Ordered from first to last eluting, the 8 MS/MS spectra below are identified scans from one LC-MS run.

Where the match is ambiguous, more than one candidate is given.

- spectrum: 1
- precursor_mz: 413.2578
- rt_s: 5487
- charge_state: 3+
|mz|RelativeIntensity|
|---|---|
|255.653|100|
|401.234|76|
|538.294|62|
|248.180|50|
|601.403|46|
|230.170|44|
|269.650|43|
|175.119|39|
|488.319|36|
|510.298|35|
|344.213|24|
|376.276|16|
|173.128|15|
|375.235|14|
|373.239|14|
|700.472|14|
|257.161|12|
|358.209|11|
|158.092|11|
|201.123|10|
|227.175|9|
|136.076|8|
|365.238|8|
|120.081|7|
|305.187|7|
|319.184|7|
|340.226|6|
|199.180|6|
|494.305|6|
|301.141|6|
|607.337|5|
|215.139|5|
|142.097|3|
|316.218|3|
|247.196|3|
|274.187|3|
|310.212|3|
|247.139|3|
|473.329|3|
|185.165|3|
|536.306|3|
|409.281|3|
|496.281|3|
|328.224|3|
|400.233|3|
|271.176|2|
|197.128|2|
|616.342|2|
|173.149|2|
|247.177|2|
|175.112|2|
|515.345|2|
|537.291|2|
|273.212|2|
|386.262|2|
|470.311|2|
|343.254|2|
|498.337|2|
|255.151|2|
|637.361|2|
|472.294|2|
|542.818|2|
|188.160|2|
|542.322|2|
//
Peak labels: {"175.119": "y1", "274.187": "y2", "375.235": "y3", "488.319": "y4", "601.403": "y5", "700.472": "y6", "344.213": "b1", "401.234": "b2", "538.294": "b3", "269.650": "b3^2", "637.361": "b4", "319.184": "b4^2", "158.092": "y1-17", "257.161": "y2-17", "358.209": "y3-17", "470.311": "y4-18", "316.218": "a1", "373.239": "a2", "510.298": "a3", "173.128": "int(TV-28)", "197.128": "int(LT-18)", "199.180": "int(LL-28)", "201.123": "int(TV)", "215.139": "int(LT)", "227.175": "int(LL)", "310.212": "int(LLT-18)", "328.224": "int(LLT)", "230.170": "cleaved tag"}
Assignment: (+229.16)-NGHVLLTVR
How sure: very strong, 99%

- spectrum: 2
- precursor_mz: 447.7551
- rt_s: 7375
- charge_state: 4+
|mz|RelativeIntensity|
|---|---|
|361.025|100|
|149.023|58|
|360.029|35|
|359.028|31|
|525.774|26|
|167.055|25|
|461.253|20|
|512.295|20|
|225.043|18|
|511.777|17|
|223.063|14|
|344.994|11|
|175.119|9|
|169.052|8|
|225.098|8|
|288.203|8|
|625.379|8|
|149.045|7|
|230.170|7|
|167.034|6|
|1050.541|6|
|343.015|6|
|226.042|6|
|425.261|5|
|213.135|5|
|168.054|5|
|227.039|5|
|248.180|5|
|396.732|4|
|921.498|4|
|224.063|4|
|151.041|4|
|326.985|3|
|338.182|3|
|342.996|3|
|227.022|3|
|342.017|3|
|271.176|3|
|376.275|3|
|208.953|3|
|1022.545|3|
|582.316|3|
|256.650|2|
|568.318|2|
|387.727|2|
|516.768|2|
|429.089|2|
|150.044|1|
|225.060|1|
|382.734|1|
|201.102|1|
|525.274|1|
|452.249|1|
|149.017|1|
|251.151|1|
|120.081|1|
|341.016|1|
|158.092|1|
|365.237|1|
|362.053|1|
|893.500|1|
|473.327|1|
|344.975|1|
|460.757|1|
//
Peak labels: {"175.119": "y1", "288.203": "y2", "425.261": "y3", "213.135": "y3^2", "512.295": "y4", "256.650": "y4^2", "625.379": "y5", "396.732": "b5^2", "921.498": "b6", "461.253": "b6^2", "1050.541": "b7", "525.774": "b7^2", "582.316": "b8^2", "158.092": "y1-17", "271.176": "y2-17", "387.727": "b5-18^2", "452.249": "b6-18^2", "516.768": "b7-18^2", "893.500": "a6", "1022.545": "a7", "338.182": "int(LSH)", "120.081": "imm. F", "230.170": "cleaved tag"}
Assignment: (+229.16)-RFATSEELLSHLR
How sure: very strong, 99%

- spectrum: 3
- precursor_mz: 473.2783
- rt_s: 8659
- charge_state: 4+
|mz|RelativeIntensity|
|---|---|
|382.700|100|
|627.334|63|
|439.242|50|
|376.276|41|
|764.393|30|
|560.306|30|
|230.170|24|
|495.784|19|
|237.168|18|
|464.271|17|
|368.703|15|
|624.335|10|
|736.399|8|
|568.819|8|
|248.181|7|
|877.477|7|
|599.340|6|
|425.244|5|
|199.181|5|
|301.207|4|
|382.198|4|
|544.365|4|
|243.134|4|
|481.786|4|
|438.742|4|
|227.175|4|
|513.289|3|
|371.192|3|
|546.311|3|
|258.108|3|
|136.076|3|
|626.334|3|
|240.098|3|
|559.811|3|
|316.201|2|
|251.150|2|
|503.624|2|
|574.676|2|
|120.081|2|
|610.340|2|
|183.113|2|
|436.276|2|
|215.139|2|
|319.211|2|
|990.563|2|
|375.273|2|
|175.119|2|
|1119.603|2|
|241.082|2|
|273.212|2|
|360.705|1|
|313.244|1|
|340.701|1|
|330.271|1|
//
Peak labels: {"376.276": "y1", "237.168": "y2^2", "544.365": "y3", "301.207": "b1", "464.271": "b2", "627.334": "b3", "764.393": "b4", "382.700": "b4^2", "877.477": "b5", "439.242": "b5^2", "990.563": "b6", "495.784": "b6^2", "1119.603": "b7", "560.306": "b7^2", "624.335": "b8^2", "273.212": "a1", "436.276": "a2", "599.340": "a3", "736.399": "a4", "199.181": "int(LL-28)", "215.139": "int(LE-28)", "227.175": "int(LL)", "240.098": "int(EQ-18)", "243.134": "int(LE)", "251.150": "int(HL)", "258.108": "int(EQ)", "371.192": "int(LEQ)", "136.076": "imm. Y", "230.170": "cleaved tag"}
Assignment: (+229.16)-AYYHLLEQVAPK(+229.16)
How sure: very strong, 99%

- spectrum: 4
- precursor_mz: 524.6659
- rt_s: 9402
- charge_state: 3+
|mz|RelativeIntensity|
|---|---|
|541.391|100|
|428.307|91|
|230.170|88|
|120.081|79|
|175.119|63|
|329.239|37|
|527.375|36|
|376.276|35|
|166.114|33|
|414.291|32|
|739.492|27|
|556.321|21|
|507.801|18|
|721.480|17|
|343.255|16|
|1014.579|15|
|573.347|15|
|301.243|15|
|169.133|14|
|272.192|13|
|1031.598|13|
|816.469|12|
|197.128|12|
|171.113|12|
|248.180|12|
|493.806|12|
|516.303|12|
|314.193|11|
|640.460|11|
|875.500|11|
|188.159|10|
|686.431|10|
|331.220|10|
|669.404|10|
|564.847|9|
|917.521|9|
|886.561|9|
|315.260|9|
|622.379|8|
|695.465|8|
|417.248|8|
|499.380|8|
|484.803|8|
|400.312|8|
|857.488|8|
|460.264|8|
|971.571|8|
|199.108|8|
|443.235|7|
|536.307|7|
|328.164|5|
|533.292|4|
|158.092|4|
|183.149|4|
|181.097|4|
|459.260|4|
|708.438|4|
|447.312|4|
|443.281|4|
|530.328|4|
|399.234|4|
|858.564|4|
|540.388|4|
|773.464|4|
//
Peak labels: {"175.119": "y1", "331.220": "y2", "166.114": "y2^2", "460.264": "y3", "573.347": "y4", "686.431": "y5", "1031.598": "y8", "516.303": "y8^2", "622.379": "y10^2", "329.239": "b1", "428.307": "b2", "541.391": "b3", "739.492": "b5", "886.561": "b6", "158.092": "y1-17", "314.193": "y2-17", "443.235": "y3-17", "556.321": "y4-17", "669.404": "y5-17", "816.469": "y6-17", "917.521": "y7-17", "459.260": "y7-17^2", "1014.579": "y8-17", "721.480": "b5-18", "301.243": "a1", "400.312": "a2", "858.564": "a6", "171.113": "int(PT-28)", "181.097": "int(PT-18)", "199.108": "int(PT)", "399.234": "int(LER)", "120.081": "imm. F", "230.170": "cleaved tag"}
Assignment: (+229.16)-VVLPTFILERR
How sure: very strong, 99%

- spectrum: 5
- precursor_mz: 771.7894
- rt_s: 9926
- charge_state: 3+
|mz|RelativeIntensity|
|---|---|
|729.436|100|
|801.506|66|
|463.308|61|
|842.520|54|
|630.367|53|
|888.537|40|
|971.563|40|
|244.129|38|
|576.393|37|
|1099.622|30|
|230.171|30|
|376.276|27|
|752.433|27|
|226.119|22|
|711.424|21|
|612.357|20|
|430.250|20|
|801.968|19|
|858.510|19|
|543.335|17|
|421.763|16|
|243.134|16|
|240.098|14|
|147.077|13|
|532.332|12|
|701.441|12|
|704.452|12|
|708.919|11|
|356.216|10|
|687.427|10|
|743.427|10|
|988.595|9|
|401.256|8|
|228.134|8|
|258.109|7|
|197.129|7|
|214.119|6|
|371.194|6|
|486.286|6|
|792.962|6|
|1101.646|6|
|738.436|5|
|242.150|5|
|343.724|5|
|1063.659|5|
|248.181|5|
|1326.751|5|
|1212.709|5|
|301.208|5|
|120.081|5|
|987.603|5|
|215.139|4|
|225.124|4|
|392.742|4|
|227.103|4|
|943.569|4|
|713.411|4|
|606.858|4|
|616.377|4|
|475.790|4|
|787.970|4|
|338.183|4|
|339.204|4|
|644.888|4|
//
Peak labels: {"376.276": "y1", "463.308": "y2", "576.393": "y3", "704.452": "y4", "801.506": "y5", "401.256": "y5^2", "888.537": "y6", "987.603": "y7", "1101.646": "y8", "792.962": "y12^2", "301.208": "b1", "430.250": "b2", "543.335": "b3", "630.367": "b4", "729.436": "b5", "842.520": "b6", "971.563": "b7", "1099.622": "b8", "1212.709": "b9", "1326.751": "b10", "687.427": "y4-17", "343.724": "y4-18^2", "392.742": "y5-17^2", "612.357": "b4-18", "711.424": "b5-18", "701.441": "a5", "943.569": "a7", "214.119": "int(NV)", "215.139": "int(EL-28)", "225.124": "int(EL-18)", "226.119": "int(PQ)", "228.134": "int(LN)", "240.098": "int(EQ-18)", "242.150": "int(QL)", "243.134": "int(EL)", "258.109": "int(EQ)", "339.204": "int(PQI)", "371.194": "int(LEQ)", "230.171": "cleaved tag"}
Assignment: (+229.16)-AELSVLEQLNVSPQISK(+229.16)
How sure: very strong, 99%

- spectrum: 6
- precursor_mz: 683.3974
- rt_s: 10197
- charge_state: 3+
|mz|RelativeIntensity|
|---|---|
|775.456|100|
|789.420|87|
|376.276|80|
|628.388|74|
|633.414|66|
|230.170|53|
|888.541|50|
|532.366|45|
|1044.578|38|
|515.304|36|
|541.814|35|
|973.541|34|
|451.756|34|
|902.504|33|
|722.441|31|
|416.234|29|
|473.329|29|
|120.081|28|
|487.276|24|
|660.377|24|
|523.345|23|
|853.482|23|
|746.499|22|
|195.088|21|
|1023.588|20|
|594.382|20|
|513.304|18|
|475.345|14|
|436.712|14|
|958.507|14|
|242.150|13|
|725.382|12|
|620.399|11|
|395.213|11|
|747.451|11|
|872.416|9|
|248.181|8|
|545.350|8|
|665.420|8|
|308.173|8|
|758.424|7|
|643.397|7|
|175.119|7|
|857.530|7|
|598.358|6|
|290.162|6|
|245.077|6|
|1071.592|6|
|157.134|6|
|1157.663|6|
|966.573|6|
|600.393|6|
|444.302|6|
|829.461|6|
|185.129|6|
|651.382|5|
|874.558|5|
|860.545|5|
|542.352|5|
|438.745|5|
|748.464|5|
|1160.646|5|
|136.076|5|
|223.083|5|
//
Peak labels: {"376.276": "y1", "523.345": "y2", "594.382": "y3", "665.420": "y4", "722.441": "y5", "853.482": "y6", "966.573": "y7", "1023.588": "y8", "1160.646": "y9", "416.234": "b2", "515.304": "b3", "628.388": "b4", "775.456": "b5", "888.541": "b6", "513.304": "b7^2", "541.814": "b8^2", "598.358": "b9^2", "600.393": "a4", "860.545": "a6", "195.088": "int(HG)", "308.173": "int(IHG)", "120.081": "imm. F", "230.170": "cleaved tag"}
Assignment: (+229.16)-ADVLFIHGLMGAAFK(+229.16)
How sure: very strong, 99%

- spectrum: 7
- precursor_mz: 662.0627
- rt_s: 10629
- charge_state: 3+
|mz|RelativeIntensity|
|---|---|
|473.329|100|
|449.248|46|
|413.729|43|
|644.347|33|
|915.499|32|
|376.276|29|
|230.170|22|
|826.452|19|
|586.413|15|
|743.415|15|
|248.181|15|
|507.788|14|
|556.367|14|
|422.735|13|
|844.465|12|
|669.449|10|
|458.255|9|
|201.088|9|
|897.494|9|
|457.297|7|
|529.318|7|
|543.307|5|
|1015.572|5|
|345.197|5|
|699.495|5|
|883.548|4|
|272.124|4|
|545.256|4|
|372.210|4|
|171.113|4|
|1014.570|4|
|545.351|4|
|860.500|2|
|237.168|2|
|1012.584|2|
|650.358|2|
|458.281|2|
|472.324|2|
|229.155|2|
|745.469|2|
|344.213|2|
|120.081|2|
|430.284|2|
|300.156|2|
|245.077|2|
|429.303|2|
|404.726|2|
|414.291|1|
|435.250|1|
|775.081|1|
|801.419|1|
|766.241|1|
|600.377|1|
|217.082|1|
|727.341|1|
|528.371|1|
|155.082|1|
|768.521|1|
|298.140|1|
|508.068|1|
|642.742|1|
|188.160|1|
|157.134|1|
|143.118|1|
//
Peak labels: {"376.276": "y1", "473.329": "y2", "237.168": "y2^2", "586.413": "y3", "699.495": "y4", "345.197": "b1", "458.281": "b2", "529.318": "b3", "644.347": "b4", "743.415": "b5", "844.465": "b6", "915.499": "b7", "1014.570": "b8", "826.452": "b6-18", "897.494": "b7-18", "430.284": "a2", "143.118": "int(AV-28)", "171.113": "int(AV)", "201.088": "int(AE)", "272.124": "int(AEA)", "300.156": "int(IAD)", "230.170": "cleaved tag", "1015.572": "b8 isotope"}
Assignment: (+229.16)-DIADVTAVAEAILPK(+229.16)
How sure: very strong, 99%

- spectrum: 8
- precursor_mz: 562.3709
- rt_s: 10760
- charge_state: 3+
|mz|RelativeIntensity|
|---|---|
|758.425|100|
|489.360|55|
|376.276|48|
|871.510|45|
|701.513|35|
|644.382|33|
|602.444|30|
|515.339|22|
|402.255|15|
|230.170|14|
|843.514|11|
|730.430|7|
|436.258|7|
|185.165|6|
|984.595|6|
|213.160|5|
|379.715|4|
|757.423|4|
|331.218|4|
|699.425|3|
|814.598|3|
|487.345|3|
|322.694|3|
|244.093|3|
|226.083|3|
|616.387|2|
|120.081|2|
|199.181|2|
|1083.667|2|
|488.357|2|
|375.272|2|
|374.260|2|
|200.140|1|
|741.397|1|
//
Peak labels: {"376.276": "y1", "489.360": "y2", "602.444": "y3", "701.513": "y4", "814.598": "y5", "331.218": "b1", "402.255": "b2", "515.339": "b3", "644.382": "b4", "758.425": "b5", "871.510": "b6", "984.595": "b7", "1083.667": "b8", "741.397": "b5-17", "374.260": "a2", "487.345": "a3", "616.387": "a4", "730.430": "a5", "843.514": "a6", "185.165": "int(IV-28)", "213.160": "int(IV)", "226.083": "int(EN-18)", "244.093": "int(EN)", "230.170": "cleaved tag"}
Assignment: (+229.16)-TALENLIVLLK(+229.16)
How sure: very strong, 99%

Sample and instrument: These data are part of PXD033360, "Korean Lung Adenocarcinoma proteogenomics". The sample was prepared from Homo sapiens. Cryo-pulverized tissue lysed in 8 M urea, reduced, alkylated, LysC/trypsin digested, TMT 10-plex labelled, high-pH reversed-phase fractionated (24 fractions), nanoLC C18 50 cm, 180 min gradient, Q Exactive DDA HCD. The proteins underwent trypsin digestion. How were the spectra acquired? On Q Exactive, using HCD.